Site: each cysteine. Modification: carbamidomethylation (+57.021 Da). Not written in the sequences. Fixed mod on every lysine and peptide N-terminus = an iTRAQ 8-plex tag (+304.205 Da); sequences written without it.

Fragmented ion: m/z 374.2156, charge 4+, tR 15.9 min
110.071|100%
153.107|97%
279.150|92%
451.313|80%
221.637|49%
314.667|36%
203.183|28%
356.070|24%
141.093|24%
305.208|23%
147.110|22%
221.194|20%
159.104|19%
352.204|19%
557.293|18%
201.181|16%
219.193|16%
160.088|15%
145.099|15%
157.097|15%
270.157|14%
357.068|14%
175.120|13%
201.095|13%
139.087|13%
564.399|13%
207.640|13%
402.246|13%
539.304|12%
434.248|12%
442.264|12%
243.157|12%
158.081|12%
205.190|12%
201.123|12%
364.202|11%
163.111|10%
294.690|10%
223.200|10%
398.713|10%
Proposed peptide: HDAVSGTAK
Match confidence: 95%
Elemental formula: C50[13C]14H108N18[15N]2O20 | Bonds covered: 5 of 8 | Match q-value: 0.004 | From protein: Alpha-mannosidase (C7M84_021358, A0A3R7QZR3) | Location: 443-451 | Precursor neutral mass: 1492.833 Da | Specificity: one end was not made by the enzyme | Residues the ladder does not order: S5-A8
Fragment assignments:
y1	451.313
b1	442.264
b1^2	221.637
b2	557.293
b2^2	279.150
b3^2	314.667
b4^2	364.202
b5-H2O^2	398.713
immonium H	110.071
intact tag	305.208

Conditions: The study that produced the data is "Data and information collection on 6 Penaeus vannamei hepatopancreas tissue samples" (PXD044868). Organism of origin: Penaeus vannamei. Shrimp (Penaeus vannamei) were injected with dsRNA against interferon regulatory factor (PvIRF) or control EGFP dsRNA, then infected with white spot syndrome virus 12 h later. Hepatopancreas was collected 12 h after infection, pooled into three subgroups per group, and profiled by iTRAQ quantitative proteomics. The protein sample was treated with trypsin for digestion. Mass spectrometer: Q Exactive HF.